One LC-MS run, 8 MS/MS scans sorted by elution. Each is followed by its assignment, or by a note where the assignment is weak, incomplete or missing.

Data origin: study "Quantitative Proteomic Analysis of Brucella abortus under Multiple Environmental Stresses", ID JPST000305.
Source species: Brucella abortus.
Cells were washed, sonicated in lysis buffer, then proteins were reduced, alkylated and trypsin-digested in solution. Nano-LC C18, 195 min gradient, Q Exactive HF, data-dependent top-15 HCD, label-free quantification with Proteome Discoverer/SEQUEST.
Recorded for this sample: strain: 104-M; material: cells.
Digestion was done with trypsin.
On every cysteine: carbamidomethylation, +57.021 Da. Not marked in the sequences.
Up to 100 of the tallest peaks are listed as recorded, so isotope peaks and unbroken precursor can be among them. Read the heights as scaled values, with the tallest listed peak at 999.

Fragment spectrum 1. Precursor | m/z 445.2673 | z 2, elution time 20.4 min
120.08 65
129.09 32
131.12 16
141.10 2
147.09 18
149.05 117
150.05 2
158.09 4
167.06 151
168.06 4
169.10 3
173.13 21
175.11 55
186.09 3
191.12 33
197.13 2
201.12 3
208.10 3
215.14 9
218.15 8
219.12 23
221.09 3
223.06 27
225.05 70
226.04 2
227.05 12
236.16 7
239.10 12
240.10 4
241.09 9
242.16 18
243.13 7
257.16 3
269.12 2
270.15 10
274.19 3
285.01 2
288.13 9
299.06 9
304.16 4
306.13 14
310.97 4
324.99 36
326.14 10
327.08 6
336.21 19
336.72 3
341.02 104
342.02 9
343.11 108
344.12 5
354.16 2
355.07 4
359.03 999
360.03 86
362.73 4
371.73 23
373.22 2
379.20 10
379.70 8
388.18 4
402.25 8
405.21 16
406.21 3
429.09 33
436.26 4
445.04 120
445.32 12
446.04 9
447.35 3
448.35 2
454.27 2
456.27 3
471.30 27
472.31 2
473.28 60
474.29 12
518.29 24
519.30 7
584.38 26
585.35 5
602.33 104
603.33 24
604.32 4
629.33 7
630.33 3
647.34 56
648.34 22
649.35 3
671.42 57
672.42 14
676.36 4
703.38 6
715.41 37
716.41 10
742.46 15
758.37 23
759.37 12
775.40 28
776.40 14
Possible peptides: {"FASLKPAR": "90%"}
Mods: none
Elemental formula: C41H68N12O10
Matched intensity: 11%
Bond coverage: 4 of 7
Precursor neutral mass: 888.520 Da
Peaks accounted for:
* 471.30 = y4
* 236.16 = y4^2
* 671.42 = y6
* 336.21 = y6^2
* 742.46 = y7
* 371.73 = y7^2
* 715.41 = b7
* 158.09 = y1-NH3
* 454.27 = y4-NH3
* 362.73 = y7-H2O^2
* 288.13 = b3-H2O
* 191.12 = a2
* 436.26 = precursor-H2O^2
* 120.08 = immonium F
* 336.72 = y6^2 M+1
* 472.31 = y4 M+1
* 672.42 = y6 M+1
* 716.41 = b7 M+1

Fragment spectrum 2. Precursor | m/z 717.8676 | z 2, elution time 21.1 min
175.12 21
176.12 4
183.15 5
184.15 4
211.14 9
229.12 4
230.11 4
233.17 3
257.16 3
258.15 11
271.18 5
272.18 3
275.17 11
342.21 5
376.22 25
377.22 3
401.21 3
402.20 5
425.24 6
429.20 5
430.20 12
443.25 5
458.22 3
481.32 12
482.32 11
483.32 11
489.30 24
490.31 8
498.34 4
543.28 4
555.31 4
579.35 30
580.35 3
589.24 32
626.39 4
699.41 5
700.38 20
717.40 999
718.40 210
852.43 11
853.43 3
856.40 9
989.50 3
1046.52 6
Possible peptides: {"FLQGHGTDPAHVR": "90%"}
Mods: none
Elemental formula: C63H95N21O18
Matched intensity: 6%
Bond coverage: 5 of 12
Protein: Blue-light-activated histidine kinase (BruAb2_0636, Q577Y7)
Protein positions: 71-83
Precursor neutral mass: 1433.721 Da
Peaks accounted for:
* 175.12 = y1
* 579.35 = y5
* 852.43 = y8
* 989.50 = y9
* 1046.52 = y10
* 856.40 = b8
* 257.16 = y2-NH3
* 233.17 = a2
* 176.12 = y1 M+1
* 580.35 = y5 M+1
* 853.43 = y8 M+1

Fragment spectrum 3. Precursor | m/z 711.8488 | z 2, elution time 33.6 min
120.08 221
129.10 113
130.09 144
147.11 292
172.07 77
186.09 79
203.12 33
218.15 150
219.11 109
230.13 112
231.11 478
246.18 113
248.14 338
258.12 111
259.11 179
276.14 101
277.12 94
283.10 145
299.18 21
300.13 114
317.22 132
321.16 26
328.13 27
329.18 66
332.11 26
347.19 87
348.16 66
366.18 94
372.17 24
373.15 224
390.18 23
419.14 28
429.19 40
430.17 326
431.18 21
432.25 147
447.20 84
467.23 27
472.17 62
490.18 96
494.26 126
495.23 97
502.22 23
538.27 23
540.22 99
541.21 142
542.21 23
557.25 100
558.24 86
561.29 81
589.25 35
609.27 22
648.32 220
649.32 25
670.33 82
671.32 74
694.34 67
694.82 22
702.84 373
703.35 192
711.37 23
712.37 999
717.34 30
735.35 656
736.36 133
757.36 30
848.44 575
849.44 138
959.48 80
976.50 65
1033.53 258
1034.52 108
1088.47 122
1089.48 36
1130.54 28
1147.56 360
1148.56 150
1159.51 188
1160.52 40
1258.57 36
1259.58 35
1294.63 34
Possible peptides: {"QFNGQLSSEDAVK": "99%"}
Mods: none
Elemental formula: C60H95N17O23
Matched intensity: 67%
Bond coverage: 12 of 12
Protein: Probable sugar-binding periplasmic protein (BruAb2_0537, O06875)
Protein positions: 399-411
Precursor neutral mass: 1421.683 Da
Peaks accounted for:
* 147.11 = y1
* 246.18 = y2
* 317.22 = y3
* 432.25 = y4
* 561.29 = y5
* 648.32 = y6
* 735.35 = y7
* 848.44 = y8
* 976.50 = y9
* 1033.53 = y10
* 1147.56 = y11
* 1294.63 = y12
* 276.14 = b2
* 390.18 = b3
* 447.20 = b4
* 129.10 = y1-H2O
* 130.09 = y1-NH3
* 717.34 = y7-H2O
* 959.48 = y9-NH3
* 1130.54 = y11-NH3
* 258.12 = b2-H2O
* 259.11 = b2-NH3
* 372.17 = b3-H2O
* 373.15 = b3-NH3
* 429.19 = b4-H2O
* 430.17 = b4-NH3
* 557.25 = b5-H2O
* 558.24 = b5-NH3
* 670.33 = b6-H2O
* 671.32 = b6-NH3
* 757.36 = b7-H2O
* 1088.47 = b10-H2O
* 1159.51 = b11-H2O
* 1258.57 = b12-H2O
* 248.14 = a2
* 702.84 = precursor-H2O^2
* 172.07 = internal-NG
* 300.13 = internal-NGQ
* 329.18 = internal-QLS
* 332.11 = internal-SED
* 419.14 = internal-SSED
* 120.08 = immonium F
* 431.18 = b4-NH3 M+1
* 649.32 = y6 M+1
* 703.35 = precursor-H2O^2 M+1
* 736.36 = y7 M+1
* 849.44 = y8 M+1
* 1089.48 = b10-H2O M+1
* 1148.56 = y11 M+1
* 1160.52 = b11-H2O M+1
* 1259.58 = b12-H2O M+1

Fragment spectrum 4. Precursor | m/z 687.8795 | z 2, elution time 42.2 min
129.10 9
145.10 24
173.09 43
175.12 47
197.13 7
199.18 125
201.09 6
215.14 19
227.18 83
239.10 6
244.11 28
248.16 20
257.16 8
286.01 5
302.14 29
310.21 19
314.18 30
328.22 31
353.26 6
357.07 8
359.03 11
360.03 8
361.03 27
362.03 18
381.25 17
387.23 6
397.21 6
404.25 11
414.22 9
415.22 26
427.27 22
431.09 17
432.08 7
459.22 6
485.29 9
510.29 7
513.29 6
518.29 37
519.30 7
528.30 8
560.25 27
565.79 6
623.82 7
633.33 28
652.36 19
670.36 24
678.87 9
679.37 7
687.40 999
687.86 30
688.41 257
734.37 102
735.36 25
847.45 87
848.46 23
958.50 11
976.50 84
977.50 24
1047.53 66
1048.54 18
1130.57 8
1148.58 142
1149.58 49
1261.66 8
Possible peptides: {"ILTAEITDNGVTK": "99%"}
Mods: none
Elemental formula: C59H103N15O22
Matched intensity: 42%
Bond coverage: 10 of 12
Protein: 2-isopropylmalate synthase (leuA, Q57BV2)
Protein positions: 480-492
Precursor neutral mass: 1373.744 Da
Peaks accounted for:
* 248.16 = y2
* 404.25 = y4
* 518.29 = y5
* 633.33 = y6
* 734.37 = y7
* 847.45 = y8
* 976.50 = y9
* 1047.53 = y10
* 1148.58 = y11
* 1261.66 = y12
* 227.18 = b2
* 328.22 = b3
* 528.30 = b5
* 129.10 = y1-H2O
* 387.23 = y4-NH3
* 1130.57 = y11-H2O
* 565.79 = y11-H2O^2
* 310.21 = b3-H2O
* 381.25 = b4-H2O
* 510.29 = b5-H2O
* 199.18 = a2
* 678.87 = precursor-H2O^2
* 145.10 = internal-TA-CO
* 173.09 = internal-TA
* 197.13 = internal-LT-H2O
* 201.09 = internal-AE
* 215.14 = internal-LT
* 302.14 = internal-TAE
* 415.22 = internal-LTAE
* 519.30 = y5 M+1
* 679.37 = precursor-H2O^2 M+1
* 848.46 = y8 M+1
* 977.50 = y9 M+1
* 1048.54 = y10 M+1
* 1149.58 = y11 M+1

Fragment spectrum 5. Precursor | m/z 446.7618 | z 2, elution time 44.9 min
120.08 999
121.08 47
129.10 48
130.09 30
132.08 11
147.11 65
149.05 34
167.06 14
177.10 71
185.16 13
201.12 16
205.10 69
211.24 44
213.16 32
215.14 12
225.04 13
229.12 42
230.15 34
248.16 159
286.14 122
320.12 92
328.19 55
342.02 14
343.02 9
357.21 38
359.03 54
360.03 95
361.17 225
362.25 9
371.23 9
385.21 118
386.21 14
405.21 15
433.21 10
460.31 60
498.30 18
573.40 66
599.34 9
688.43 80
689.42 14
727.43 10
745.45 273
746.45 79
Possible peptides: {"FGDLVITK": "99%"}
Mods: none
Elemental formula: C42H69N9O12
Matched intensity: 81%
Bond coverage: 6 of 7
Protein: Small ribosomal subunit protein uS7 (rpsG, Q57CQ4)
Protein positions: 18-25
Precursor neutral mass: 891.509 Da
Peaks accounted for:
* 147.11 = y1
* 248.16 = y2
* 460.31 = y4
* 573.40 = y5
* 688.43 = y6
* 745.45 = y7
* 205.10 = b2
* 320.12 = b3
* 433.21 = b4
* 129.10 = y1-H2O
* 130.09 = y1-NH3
* 230.15 = y2-H2O
* 727.43 = y7-H2O
* 177.10 = a2
* 405.21 = a4
* 185.16 = internal-LV-CO
* 201.12 = internal-DL-CO
* 213.16 = internal-LV
* 215.14 = internal-IT
* 229.12 = internal-DL
* 286.14 = internal-GDL
* 328.19 = internal-DLV
* 385.21 = internal-GDLV
* 120.08 = immonium F
* 121.08 = immonium F M+1
* 386.21 = internal-GDLV M+1
* 746.45 = y7 M+1

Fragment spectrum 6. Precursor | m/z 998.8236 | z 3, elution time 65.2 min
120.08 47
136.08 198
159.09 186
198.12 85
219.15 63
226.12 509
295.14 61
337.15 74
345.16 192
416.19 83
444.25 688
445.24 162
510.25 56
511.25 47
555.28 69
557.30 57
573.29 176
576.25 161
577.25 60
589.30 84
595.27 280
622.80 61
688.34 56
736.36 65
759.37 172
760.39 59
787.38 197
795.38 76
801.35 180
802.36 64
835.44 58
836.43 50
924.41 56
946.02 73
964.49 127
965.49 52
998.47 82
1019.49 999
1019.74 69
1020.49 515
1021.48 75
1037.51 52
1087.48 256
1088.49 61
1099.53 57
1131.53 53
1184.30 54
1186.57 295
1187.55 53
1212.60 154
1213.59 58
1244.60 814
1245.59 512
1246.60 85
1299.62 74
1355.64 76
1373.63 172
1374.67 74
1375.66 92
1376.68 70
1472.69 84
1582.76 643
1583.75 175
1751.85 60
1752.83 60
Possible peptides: {"AKDEITEPGASLYFVEPQPYWEPAEK": "90%"}
Mods: none
Elemental formula: C139H200N30O44
Matched intensity: 65%
Bond coverage: 12 of 25
Protein: Hypothetical lipoprotein (BruAb1_1361, Q57CE2)
Protein positions: 90-115
Precursor neutral mass: 2993.449 Da
Peaks accounted for:
* 444.25 = y4
* 573.29 = y5
* 759.37 = y6
* 1019.49 = y8
* 510.25 = y8^2
* 1244.60 = y10
* 622.80 = y10^2
* 1373.63 = y11
* 1472.69 = y12
* 557.30 = b5
* 787.38 = b7
* 1099.53 = b11
* 1212.60 = b12
* 1375.66 = b13
* 688.34 = b13^2
* 555.28 = y5-H2O
* 1355.64 = y11-H2O
* 924.41 = b9-NH3
* 198.12 = internal-PQ-CO
* 226.12 = internal-PQ
* 576.25 = internal-PYWE
* 589.30 = internal-PGASLY
* 801.35 = internal-PQPYWE
* 120.08 = immonium F
* 136.08 = immonium Y
* 159.09 = immonium W
* 577.25 = internal-PYWE M+1
* 802.36 = internal-PQPYWE M+1
* 1020.49 = y8 M+1
* 1213.59 = b12 M+1
* 1245.59 = y10 M+1
* 1246.60 = y10 M+2

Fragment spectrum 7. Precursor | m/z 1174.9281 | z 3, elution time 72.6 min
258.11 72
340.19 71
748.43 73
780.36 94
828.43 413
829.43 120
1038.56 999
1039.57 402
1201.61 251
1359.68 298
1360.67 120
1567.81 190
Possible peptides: {"YDLPAPFHVLATQNPLEQEGTYPLPEAQLDR": "60%", "anything else": "40%"}
Precursor neutral mass: 3521.762 Da
Peaks accounted for:
* 828.43 = y7
* 1038.56 = y9
* 1201.61 = y10
* 1359.68 = y12
* 1567.81 = b14
* 340.19 = internal-PLE
* 829.43 = y7 M+1
* 1039.57 = y9 M+1

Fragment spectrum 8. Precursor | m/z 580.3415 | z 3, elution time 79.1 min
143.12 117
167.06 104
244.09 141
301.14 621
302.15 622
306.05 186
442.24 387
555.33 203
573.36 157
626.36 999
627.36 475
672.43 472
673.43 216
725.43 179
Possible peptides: {"RGIDLAVNEVVAELLK": "90%"}
Mods: none
Elemental formula: C77H135N21O24
Matched intensity: 66%
Bond coverage: 6 of 15
Protein: Chaperonin GroEL (groEL, P0CB35)
Protein positions: 118-133
Precursor neutral mass: 1738.003 Da
Peaks accounted for:
* 573.36 = y5
* 672.43 = y6
* 442.24 = b4
* 555.33 = b5
* 626.36 = b6
* 725.43 = b7
* 244.09 = internal-NE
* 627.36 = b6 M+1
* 673.43 = y6 M+1